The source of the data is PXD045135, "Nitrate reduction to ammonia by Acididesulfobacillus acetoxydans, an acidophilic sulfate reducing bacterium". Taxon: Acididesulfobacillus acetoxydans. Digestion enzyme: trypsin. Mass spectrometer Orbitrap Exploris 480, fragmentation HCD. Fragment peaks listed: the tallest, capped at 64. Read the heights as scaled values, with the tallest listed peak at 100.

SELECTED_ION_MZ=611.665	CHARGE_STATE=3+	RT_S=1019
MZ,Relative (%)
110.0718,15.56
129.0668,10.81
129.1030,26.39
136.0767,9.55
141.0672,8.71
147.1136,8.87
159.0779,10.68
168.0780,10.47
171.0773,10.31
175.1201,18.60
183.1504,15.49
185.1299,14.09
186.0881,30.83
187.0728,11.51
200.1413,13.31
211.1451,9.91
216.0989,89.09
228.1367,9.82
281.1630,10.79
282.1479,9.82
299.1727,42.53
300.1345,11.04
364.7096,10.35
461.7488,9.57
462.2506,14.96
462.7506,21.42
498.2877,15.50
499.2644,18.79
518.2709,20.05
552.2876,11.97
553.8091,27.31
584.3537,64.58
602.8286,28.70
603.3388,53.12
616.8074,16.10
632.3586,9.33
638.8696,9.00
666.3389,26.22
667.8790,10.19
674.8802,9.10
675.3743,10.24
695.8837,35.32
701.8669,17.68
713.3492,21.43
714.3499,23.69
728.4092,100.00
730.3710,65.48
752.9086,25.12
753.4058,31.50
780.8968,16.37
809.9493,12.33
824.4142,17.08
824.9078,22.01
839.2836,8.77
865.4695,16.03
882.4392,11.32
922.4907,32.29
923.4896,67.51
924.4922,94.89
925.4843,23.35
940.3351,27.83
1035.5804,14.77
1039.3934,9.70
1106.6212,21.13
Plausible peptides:
  TNLNGGAVALGHPIGASGAR - 99%
Modifications: none
Monoisotopic mass: 1831.9653 Da
Intensity explained: 42%
Bond coverage: 12 of 19
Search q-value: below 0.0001
Species: Acididesulfobacillus acetoxydans
Peak assignments: 175.1201 y1+; 518.2709 y6+; 728.4092 y8+; 364.7096 y8++; 865.4695 y9+; 922.4907 y10+; 461.7488 y10++; 1035.5804 y11+; 1106.6212 y12+; 553.8091 y12++; 603.3388 y13++; 638.8696 y14++; 695.8837 y16++; 752.9086 y17++; 216.0989 b2+; 186.0881 internal GGA; 228.1367 internal GAV; 299.1727 internal GAVA; 300.1345 internal NGGA; 110.0718 immonium H; 753.4058 y17++ iso1